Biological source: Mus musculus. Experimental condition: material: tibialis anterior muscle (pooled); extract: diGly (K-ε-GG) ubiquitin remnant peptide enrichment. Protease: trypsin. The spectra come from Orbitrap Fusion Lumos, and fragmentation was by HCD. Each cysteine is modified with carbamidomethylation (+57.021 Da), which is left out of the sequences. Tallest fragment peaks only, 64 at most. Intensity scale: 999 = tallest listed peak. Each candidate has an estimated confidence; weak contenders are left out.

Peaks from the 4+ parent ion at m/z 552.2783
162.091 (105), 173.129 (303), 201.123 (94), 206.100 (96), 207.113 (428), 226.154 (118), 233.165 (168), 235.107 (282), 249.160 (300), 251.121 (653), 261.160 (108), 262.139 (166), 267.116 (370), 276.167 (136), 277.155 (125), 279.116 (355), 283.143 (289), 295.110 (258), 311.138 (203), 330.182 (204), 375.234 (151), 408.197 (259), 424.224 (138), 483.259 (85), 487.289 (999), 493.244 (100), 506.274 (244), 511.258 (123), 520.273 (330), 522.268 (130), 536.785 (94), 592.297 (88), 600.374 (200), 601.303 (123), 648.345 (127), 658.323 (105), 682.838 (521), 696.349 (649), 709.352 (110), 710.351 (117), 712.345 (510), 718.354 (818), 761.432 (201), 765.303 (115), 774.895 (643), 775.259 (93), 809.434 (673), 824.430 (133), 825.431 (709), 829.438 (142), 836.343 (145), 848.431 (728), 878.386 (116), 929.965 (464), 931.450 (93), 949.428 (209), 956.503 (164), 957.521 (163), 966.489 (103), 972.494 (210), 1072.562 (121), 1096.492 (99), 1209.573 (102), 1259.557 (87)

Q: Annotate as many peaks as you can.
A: 262.139 = y2, 487.289 = y4, 600.374 = y5, 829.438 = y7, 277.155 = y7^3, 957.521 = y8, 1072.562 = y9, 536.785 = y9^2, 601.303 = y10^2, 682.838 = y11^2, 718.354 = y12^2, 774.895 = y13^2, 848.431 = y14^2, 929.965 = y15^2, 235.107 = b2, 511.258 = b4, 658.323 = b5, 592.297 = y10-18^2, 709.352 = y12-18^2, 330.182 = b3-18, 493.244 = b4-18, 824.430 = b7-18, 207.113 = a2, 483.259 = a4, 173.129 = internal SL-28, 201.123 = internal SL, 226.154 = internal PK, 233.165 = internal FL-28, 261.160 = internal FL, 283.143 = internal YF-28, 311.138 = internal YF, 424.224 = internal LYF

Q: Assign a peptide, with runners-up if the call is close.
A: FSLYFLAYEDKNDIPKDK
ID confidence: high, 90%

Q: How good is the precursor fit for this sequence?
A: theoretical_mz=552.2821; error=-6.9 ppm.

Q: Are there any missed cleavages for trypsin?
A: The peptide has 2, after K11 and K16.